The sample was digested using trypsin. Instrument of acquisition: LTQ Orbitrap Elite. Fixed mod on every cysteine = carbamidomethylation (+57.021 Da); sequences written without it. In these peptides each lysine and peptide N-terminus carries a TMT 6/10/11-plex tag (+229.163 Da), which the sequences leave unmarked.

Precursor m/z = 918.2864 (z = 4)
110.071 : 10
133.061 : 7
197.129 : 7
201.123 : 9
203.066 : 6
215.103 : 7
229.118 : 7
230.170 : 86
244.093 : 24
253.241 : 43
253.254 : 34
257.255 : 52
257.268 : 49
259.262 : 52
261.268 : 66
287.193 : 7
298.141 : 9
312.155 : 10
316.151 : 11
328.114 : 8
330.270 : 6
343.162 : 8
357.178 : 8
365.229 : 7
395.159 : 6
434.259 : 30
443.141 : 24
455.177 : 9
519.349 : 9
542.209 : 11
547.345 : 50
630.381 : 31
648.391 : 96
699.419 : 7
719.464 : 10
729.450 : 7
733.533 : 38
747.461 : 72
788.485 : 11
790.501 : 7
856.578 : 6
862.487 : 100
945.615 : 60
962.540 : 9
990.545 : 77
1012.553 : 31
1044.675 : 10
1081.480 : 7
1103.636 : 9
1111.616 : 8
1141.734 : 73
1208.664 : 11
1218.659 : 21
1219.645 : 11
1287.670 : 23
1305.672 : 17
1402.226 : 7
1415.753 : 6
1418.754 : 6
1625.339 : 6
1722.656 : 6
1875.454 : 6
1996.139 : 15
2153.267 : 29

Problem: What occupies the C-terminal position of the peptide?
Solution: Lysine, symbol K.

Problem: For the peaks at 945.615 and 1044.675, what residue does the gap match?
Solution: Between the peaks lies a gap of 99.060, matching valine (V), for which the residue mass is 99.068.

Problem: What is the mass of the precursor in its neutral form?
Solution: 3669.116 Da [(m/z − 1.00728) × 4].

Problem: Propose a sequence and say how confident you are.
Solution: GFITVDQLDSLVPDDDVLKPVPDKK
Posterior probability: 0.99

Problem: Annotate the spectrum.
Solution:
* 862.487 = b6+
* 648.391 = b4+
* 230.170 = cleaved tag
* 990.545 = b7+
* 1141.734 = y6+
* 747.461 = b5+
* 945.615 = y4+
* 547.345 = b3+
* 733.533 = y2+
* 630.381 = b4-H2O+
* 434.259 = b2+
* 2153.267 = y13+
* 244.093 = int(DQ)
* 443.141 = int(PDDD)
* 1287.670 = b10-H2O+
* 1218.659 = b9+
* 1305.672 = b10+
* 316.151 = int(TVD)
* 542.209 = int(PDDDV)
* 312.155 = int(VPD)
* 719.464 = a5+
* 1044.675 = y5+
* 298.141 = int(TVD-H2O)
* 1103.636 = b8+
* 519.349 = a3+
* 201.123 = int(TV)
* 328.114 = int(PDD)
* 357.178 = int(DQL)
* 343.162 = int(VDQ)
* 215.103 = int(VD)
* 287.193 = b1+
* 197.129 = int(VP)
* 729.450 = b5-H2O+
* 229.118 = int(LD)
* 1418.754 = b11+
* 203.066 = int(DS)